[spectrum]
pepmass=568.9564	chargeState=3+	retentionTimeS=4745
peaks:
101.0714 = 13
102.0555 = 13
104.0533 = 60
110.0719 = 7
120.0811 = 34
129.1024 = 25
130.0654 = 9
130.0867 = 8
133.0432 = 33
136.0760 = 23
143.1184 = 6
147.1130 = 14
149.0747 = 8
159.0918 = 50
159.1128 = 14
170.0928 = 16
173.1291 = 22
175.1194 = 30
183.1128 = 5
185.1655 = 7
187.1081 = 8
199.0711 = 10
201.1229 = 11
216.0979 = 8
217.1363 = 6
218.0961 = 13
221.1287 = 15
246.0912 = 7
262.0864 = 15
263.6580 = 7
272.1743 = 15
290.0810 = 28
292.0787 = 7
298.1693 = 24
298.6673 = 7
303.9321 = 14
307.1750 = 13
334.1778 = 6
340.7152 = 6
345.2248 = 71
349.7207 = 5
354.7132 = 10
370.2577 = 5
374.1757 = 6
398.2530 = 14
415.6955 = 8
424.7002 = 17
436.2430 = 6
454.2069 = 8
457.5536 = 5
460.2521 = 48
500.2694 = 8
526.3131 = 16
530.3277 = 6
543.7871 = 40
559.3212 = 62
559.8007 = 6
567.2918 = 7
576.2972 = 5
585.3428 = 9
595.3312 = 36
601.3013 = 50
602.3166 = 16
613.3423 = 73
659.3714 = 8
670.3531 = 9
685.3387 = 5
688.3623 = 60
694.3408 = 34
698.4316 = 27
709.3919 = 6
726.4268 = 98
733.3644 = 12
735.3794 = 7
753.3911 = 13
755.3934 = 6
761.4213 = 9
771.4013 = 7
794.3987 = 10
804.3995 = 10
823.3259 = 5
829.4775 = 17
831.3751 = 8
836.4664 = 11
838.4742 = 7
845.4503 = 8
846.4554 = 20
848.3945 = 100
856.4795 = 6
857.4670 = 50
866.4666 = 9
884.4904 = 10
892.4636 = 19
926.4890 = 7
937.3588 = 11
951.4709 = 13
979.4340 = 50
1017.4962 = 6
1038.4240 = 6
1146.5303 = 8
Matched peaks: 175.1194 = y1 +R | 345.2248 = y3 +GL | 460.2521 = y4 +D | 559.3212 = y5 +V | 688.3623 = y6 +E | 848.3945 = y7 +C[Carbamidomethyl] | 424.7002 = y7^2 | 979.4340 = y8 +M | 398.2530 = b3 +RQI | 526.3131 = b4 +Q | 263.6580 = b4^2 | 613.3423 = b5 +S | 307.1750 = b5^2 | 726.4268 = b6 +L | 857.4670 = b7 +M | 1017.4962 = b8 +C[Carbamidomethyl] | 1146.5303 = b9 +E | 670.3531 = y6-H2O | 831.3751 = y7-NH3 | 415.6955 = y7-H2O^2 | 595.3312 = b5-H2O | 298.1693 = b5-H2O^2 | 354.7132 = b6-H2O^2 | 370.2577 = a3 | 698.4316 = a6 | 829.4775 = a7 | 173.1291 = int SL-CO | 183.1128 = int SL-H2O | 201.1229 = int SL | 216.0979 = int QS | 262.0864 = int C[Carbamidomethyl]E-CO | 290.0810 = int C[Carbamidomethyl]E | 292.0787 = int MC[Carbamidomethyl] | 101.0714 = Imm-Q | 102.0555 = Imm-E | 104.0533 = Imm-M | 133.0432 = Imm-C(cam)
Best hit: RQIQSLMC[Carbamidomethyl]EVDGLR 99%
Modifications: carbamidomethylation on C8; Elemental formula: C69H121N23O23S2; Mass error: +1.6 ppm; Explained intensity: 59%; Bond coverage: 10 of 13; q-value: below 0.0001; From protein: Peripherin (Prph, G3X981); Residues: 353-366; Observed mass: 1703.847 Da; Residues the ladder does not order: R1-I3, G12-L13
Likely interfering peptide: SVFAMALQDR, 2+, precursor 569.29. Ions: 187.1081 = b2 | 334.1778 = b3 | 733.3644 = y6 | 804.3995 = y7 | 951.4709 = y8

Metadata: Derived from Mus musculus. Conditions of this sample: genotype: wild type; health: healthy. Peptides were generated by digestion with trypsin. MS/MS on Q Exactive HF-X, fragmentation by HCD.